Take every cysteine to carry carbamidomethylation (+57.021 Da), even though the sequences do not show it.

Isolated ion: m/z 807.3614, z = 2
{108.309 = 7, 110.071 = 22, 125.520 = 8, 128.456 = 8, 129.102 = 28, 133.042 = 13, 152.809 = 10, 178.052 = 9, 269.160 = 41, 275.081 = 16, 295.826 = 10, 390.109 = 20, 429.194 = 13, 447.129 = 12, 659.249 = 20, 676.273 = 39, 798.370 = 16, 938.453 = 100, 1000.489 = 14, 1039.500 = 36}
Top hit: CNDGKTPGAVNACHL
Match confidence: high
Mods: only the fixed ones
Formula: C64H104N22O23S2
Calculated monoisotopic mass: 1612.7086 Da
Mass error: -0.2 ppm
Matched intensity: 75%
Cleavages seen: 7 of 14
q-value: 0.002
Protein match: Lysozyme C (LYZ, P61626)
Protein positions: 83-97
Organism: Homo sapiens
Order not shown by the fragments: C1-N2, P7-A12, H14-L15
Marked peaks: imm H at 110.071 | a1 at 133.042 | y2 at 269.160 | b2 at 275.081 | b3 at 390.109 | y3 at 429.194 | b4 at 447.129 | b6-NH3 at 659.249 | b6 at 676.273 | y9 at 938.453 | y10 at 1039.500

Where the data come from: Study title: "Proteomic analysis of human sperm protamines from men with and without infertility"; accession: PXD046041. The sample under study is from Homo sapiens. Sample conditions: material: sperm; extract: acid-extracted protamines, gel bands of protamine 1 and 2. The digest was prepared with chymotrypsin. Tandem mass spectra were obtained on Orbitrap Fusion Lumos.